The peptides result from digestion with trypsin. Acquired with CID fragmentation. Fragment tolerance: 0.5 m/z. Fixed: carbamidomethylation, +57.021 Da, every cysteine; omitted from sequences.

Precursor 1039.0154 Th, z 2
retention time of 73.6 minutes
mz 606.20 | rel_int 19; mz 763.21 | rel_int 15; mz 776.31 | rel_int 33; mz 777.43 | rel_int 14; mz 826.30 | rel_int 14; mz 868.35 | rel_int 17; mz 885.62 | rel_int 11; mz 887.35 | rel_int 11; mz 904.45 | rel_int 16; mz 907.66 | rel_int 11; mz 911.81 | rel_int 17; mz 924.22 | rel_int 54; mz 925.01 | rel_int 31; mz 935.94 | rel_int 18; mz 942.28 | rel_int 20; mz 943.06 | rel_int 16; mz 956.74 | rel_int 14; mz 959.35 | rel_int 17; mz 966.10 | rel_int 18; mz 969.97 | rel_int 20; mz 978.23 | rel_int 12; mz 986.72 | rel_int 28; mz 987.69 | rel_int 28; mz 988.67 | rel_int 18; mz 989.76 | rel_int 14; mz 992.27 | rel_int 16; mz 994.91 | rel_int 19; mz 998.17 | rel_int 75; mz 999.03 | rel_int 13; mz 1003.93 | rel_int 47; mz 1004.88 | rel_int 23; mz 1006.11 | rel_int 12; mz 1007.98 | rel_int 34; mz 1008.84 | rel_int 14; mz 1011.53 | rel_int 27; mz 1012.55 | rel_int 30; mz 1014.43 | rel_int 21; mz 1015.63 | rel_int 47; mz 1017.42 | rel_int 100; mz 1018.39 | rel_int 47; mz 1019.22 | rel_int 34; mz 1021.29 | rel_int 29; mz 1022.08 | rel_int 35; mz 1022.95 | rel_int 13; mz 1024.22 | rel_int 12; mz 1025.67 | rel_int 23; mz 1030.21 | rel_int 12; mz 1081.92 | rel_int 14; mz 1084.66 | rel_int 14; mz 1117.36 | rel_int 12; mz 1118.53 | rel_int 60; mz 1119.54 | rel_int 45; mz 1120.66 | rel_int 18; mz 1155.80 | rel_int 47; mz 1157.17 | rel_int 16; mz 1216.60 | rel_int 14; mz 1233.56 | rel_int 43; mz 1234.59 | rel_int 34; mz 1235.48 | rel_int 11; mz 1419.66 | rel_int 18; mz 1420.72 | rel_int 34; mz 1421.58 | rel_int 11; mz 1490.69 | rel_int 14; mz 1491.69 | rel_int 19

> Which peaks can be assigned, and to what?
y(5) at 606.20, y(7) at 776.31, y(8) at 904.45, y(9) at 1017.42, y(10) at 1118.53, y(11) at 1233.56, y(12) at 1419.66, y(13) at 1490.69, y(16)++ at 924.22, b(8) at 959.35, y(8)-NH3 at 887.35, b(7)-H2O at 826.30, b(8)-NH3 at 942.28, p-H2O++ at 1030.21, y(7) iso1 at 777.43, y(9) iso1 at 1018.39, y(10) iso1 at 1119.54, y(11) iso1 at 1234.59

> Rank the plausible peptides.
TELNEAWDTLQGLTSDRK
Assignment confidence: 0.99

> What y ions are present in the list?
y5, y7, y8, y9, y10, y11, y12, y13 and y16.

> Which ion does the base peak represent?
m/z: 1017.42 | Ion: y(9) | Description: the last 9 residues (LQGLTSDRK), charge 1+

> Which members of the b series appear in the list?
b8.

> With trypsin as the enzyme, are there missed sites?
Uncut after R17; total 1.